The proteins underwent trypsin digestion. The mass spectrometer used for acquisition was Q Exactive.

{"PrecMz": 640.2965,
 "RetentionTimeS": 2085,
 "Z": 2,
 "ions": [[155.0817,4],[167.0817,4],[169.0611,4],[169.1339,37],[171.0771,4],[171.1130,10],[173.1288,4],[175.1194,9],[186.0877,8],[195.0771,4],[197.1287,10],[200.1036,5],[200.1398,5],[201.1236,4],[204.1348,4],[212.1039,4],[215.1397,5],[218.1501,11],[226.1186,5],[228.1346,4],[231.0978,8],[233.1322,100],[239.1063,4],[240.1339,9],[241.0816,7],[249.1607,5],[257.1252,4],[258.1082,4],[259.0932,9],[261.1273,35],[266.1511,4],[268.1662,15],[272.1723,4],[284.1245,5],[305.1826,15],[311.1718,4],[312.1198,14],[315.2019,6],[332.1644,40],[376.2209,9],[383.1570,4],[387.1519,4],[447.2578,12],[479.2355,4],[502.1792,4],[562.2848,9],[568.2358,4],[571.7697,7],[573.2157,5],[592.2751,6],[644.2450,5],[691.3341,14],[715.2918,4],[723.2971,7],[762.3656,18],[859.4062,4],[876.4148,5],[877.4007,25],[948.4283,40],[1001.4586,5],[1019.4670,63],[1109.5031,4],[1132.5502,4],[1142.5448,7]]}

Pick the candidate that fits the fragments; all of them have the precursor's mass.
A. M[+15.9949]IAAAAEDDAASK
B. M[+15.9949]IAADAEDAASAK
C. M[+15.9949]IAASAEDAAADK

B

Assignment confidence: 99%
Assignments: {"y2": 218.1501, "y3": 305.1826, "y4": 376.2209, "y5": 447.2578, "y6": 562.2848, "y7": 691.3341, "y8": 762.3656, "y9": 877.4007, "y10": 948.4283, "y11": 1019.4670, "y12": 1132.5502, "b2": 261.1273, "b3": 332.1644, "y2-H2O": 200.1398, "y2-NH3": 201.1236, "y11-H2O": 1001.4586, "b2-CH4SO": 197.1287, "b3-CH4SO": 268.1662, "a2": 233.1322, "internal AAD": 258.1082, "internal ADAE": 387.1519}